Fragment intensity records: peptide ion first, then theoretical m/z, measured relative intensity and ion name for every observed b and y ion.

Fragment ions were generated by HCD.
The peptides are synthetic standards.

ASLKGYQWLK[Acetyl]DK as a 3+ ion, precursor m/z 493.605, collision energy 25
peak 147.1128 I=3 y1
peak 159.0764 I=20 b2
peak 262.1397 I=13 y2
peak 273.1683 I=10 y4²⁺
peak 310.6738 I=1 b6²⁺
peak 366.2080 I=14 y5²⁺
peak 374.7030 I=15 b7²⁺
peak 400.2554 I=2 b4
peak 430.2372 I=2 y6²⁺
peak 432.2453 I=86 y3
peak 457.2769 I=2 b5
peak 467.7427 I=12 b8²⁺
peak 524.2847 I=2 b9²⁺
peak 545.3293 I=93 y4
peak 604.3271 I=21 y9²⁺
peak 620.3402 I=26 b6
peak 660.8691 I=65 y10²⁺
peak 704.3852 I=63 y11²⁺
peak 731.4086 I=100 y5
peak 748.3988 I=59 b7
peak 859.4672 I=2 y6
peak 934.4781 I=21 b8
peak 1047.5621 I=2 b9
peak 1079.5520 I=9 y8

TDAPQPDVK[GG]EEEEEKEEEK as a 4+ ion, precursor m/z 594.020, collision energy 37
peak 147.1128 I=30 y1
peak 217.0819 I=100 b2
peak 276.1554 I=20 y2
peak 288.1190 I=12 b3
peak 405.1980 I=12 y3
peak 460.7140 I=5 y7²⁺
peak 513.2303 I=6 b5
peak 534.2406 I=20 y4
peak 620.9497 I=7 y14³⁺
peak 662.3356 I=16 y5
peak 775.3469 I=16 y11²⁺
peak 791.3781 I=19 y6
peak 824.8810 I=14 y12²⁺
peak 882.3945 I=7 y13²⁺
peak 920.4207 I=16 y7
peak 930.9209 I=56 y14²⁺
peak 1049.4634 I=13 y8
peak 1178.5059 I=14 y9
peak 1307.5485 I=22 y10
peak 1549.6864 I=6 y11

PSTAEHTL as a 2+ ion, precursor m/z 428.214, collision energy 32
peak 132.1019 I=28 y1
peak 185.0921 I=61 b2
peak 233.1496 I=48 y2
peak 312.1428 I=69 b6²⁺
peak 357.1768 I=18 b4
peak 362.6667 I=19 b7²⁺
peak 370.2085 I=71 y3
peak 486.2195 I=49 b5
peak 499.2511 I=20 y4
peak 570.2882 I=16 y5
peak 623.2784 I=20 b6
peak 671.3359 I=39 y6
peak 758.3679 I=100 y7

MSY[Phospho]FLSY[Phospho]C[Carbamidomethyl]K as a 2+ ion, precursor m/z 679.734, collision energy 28
peak 147.1128 I=18 y1
peak 219.0798 I=12 b2
peak 307.1435 I=31 y2
peak 462.1094 I=42 b3
peak 550.1731 I=17 y3
peak 609.1779 I=17 b4
peak 614.2133 I=12 y8²⁺
peak 637.2051 I=100 y4
peak 750.2892 I=44 y5
peak 897.3576 I=65 y6
peak 1140.3873 I=49 y7
peak 1227.4193 I=41 y8

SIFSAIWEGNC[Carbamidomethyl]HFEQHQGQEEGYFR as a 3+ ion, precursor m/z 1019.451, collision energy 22
peak 175.1190 I=2 y1
peak 201.1234 I=11 b2
peak 348.1918 I=6 b3
peak 435.2238 I=3 b4
peak 506.2609 I=13 b5
peak 619.3450 I=15 b6
peak 625.7811 I=4 y10²⁺
peak 671.3148 I=3 y5
peak 689.8104 I=3 y11²⁺
peak 827.8658 I=4 y13²⁺
peak 896.3953 I=3 y14²⁺
peak 934.4669 I=9 b8
peak 972.4283 I=3 b16²⁺
peak 976.4106 I=7 y15²⁺
peak 985.4374 I=10 y8
peak 1036.4576 I=10 b17²⁺
peak 1061.9429 I=57 y17²⁺
peak 1113.4960 I=4 y9
peak 1126.4641 I=51 y18²⁺
peak 1219.5038 I=100 y19²⁺
peak 1276.0458 I=54 y20²⁺
peak 1311.5643 I=17 y21²⁺
peak 1355.0804 I=18 y22²⁺

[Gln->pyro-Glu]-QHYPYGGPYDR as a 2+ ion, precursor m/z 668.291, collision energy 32
peak 175.1190 I=9 y1
peak 249.0982 I=100 b2
peak 412.1616 I=31 b3
peak 462.7141 I=9 y8²⁺
peak 509.2143 I=2 b4
peak 544.2458 I=5 y9²⁺
peak 550.2620 I=3 y4
peak 607.2834 I=5 y5
peak 664.3049 I=15 y6
peak 827.3682 I=10 y7
peak 924.4210 I=72 y8
peak 1087.4844 I=8 y9

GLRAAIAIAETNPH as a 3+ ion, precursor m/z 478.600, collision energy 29
peak 156.0768 I=16 y1
peak 235.1477 I=1 b5²⁺
peak 253.1295 I=73 y2
peak 291.6897 I=2 b6²⁺
peak 327.2139 I=13 b3
peak 334.6536 I=4 y6²⁺
peak 367.1725 I=7 y3
peak 383.7503 I=4 b8²⁺
peak 391.1956 I=3 y7²⁺
peak 398.2510 I=2 b4
peak 468.2201 I=28 y4
peak 469.2881 I=11 b5
peak 582.3722 I=21 b6
peak 597.2627 I=26 y5
peak 653.4093 I=100 b7
peak 668.2998 I=46 y6
peak 766.4934 I=18 b8
peak 781.3839 I=5 y7
peak 837.5305 I=4 b9
peak 852.4210 I=1 y8

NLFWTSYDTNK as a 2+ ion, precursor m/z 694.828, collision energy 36
peak 147.1128 I=12 y1
peak 228.1343 I=93 b2
peak 261.1557 I=34 y2
peak 362.2034 I=60 y3
peak 375.2027 I=100 b3
peak 477.2303 I=42 y4
peak 561.2820 I=5 b4
peak 640.2937 I=30 y5
peak 662.3297 I=3 b5
peak 727.3257 I=56 y6
peak 828.3734 I=84 y7
peak 1014.4527 I=55 y8
peak 1161.5211 I=29 y9

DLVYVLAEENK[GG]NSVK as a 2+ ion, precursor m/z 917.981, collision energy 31
peak 147.1128 I=5 y1
peak 229.1183 I=62 b2
peak 246.1812 I=3 y2
peak 328.1867 I=100 b3
peak 333.2133 I=5 y3
peak 447.2562 I=13 y4
peak 491.2500 I=59 b4
peak 566.7833 I=4 y9²⁺
peak 590.3184 I=29 b5
peak 623.3253 I=9 y10²⁺
peak 672.8595 I=5 y11²⁺
peak 689.3940 I=7 y5
peak 703.4025 I=8 b6
peak 754.3912 I=10 y12²⁺
peak 774.4396 I=4 b7
peak 803.4370 I=15 y6
peak 803.9254 I=3 y13²⁺
peak 903.4822 I=1 b8
peak 932.4796 I=21 y7
peak 1061.5222 I=36 y8
peak 1132.5593 I=65 y9
peak 1245.6433 I=67 y10
peak 1344.7118 I=25 y11
peak 1507.7751 I=17 y12
peak 1606.8435 I=1 y13

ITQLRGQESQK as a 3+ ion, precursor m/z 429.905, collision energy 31
peak 147.1128 I=24 y1
peak 215.1390 I=9 b2
peak 275.1714 I=6 y2
peak 362.2034 I=13 y3
peak 416.7172 I=2 y7²⁺
peak 473.2592 I=15 y8²⁺
peak 491.2460 I=2 y4
peak 537.2885 I=42 y9²⁺
peak 587.8124 I=100 y10²⁺
peak 676.3260 I=5 y6
peak 832.4272 I=2 y7
peak 945.5112 I=8 y8

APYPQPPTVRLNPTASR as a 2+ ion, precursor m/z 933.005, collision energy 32
peak 169.0972 I=29 b2
peak 175.1190 I=36 y1
peak 262.1510 I=4 y2
peak 332.1605 I=18 b3
peak 333.1881 I=5 y3
peak 429.2133 I=9 b4
peak 531.2885 I=15 y5
peak 557.2719 I=20 b5
peak 645.3315 I=6 y6
peak 654.8727 I=47 y12²⁺
peak 758.4155 I=14 y7
peak 767.4285 I=100 y14²⁺
peak 848.9601 I=33 y15²⁺
peak 897.4865 I=24 y16²⁺
peak 1211.6855 I=3 y11
peak 1220.6786 I=3 b11
peak 1308.7383 I=12 y12
peak 1334.7216 I=7 b12
peak 1533.8496 I=8 y14
peak 1690.8911 I=8 b16